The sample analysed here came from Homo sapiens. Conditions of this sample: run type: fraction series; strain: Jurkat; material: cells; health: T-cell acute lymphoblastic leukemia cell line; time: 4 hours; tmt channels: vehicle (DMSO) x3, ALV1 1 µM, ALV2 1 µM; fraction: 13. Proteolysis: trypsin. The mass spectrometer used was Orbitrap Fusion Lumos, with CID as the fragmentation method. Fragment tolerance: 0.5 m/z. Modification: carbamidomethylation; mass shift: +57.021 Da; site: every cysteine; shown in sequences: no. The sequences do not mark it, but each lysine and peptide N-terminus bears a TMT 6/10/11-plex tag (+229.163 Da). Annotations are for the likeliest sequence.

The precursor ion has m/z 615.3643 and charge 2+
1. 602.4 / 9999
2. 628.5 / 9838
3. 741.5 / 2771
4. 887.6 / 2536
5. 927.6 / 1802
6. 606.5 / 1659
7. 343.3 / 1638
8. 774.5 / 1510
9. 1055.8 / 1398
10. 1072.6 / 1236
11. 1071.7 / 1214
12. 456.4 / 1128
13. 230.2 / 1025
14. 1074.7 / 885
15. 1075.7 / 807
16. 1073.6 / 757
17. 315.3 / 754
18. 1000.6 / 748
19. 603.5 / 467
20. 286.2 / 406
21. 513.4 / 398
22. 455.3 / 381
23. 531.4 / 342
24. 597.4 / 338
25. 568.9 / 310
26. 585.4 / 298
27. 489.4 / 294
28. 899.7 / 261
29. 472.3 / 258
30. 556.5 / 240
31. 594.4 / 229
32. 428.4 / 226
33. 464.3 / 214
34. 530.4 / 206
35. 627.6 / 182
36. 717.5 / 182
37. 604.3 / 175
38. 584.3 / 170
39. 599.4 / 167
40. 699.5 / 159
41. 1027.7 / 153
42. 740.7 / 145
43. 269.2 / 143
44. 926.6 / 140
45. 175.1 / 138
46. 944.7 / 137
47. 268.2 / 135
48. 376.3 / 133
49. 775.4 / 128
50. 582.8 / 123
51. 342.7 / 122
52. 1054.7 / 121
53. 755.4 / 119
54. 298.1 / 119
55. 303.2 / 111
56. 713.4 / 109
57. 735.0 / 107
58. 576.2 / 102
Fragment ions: y2 (303.2), y3 (489.4), y4 (602.4), y6 (774.5), y7 (887.6), b1 (343.3), b2 (456.4), b3 (513.4), b4 (628.5), b5 (741.5), b6 (927.6), b7 (1055.8), y2-NH3 (286.2), y3-NH3 (472.3), y4-NH3 (585.4), a1 (315.3), a2 (428.4), a6 (899.7), prec-H2O++ (606.5), y4 iso1 (603.5), y6 iso1 (775.4)
Best match: LLGDLWQR (0.99)
Modifications: only the fixed ones
Elemental formula: C54[13C]4H93N14[15N]O14
Matched intensity: 76%
Bond coverage: 7 of 7
Protein match: Activating signal cointegrator 1 complex subunit 2 (ASCC2, Q9H1I8)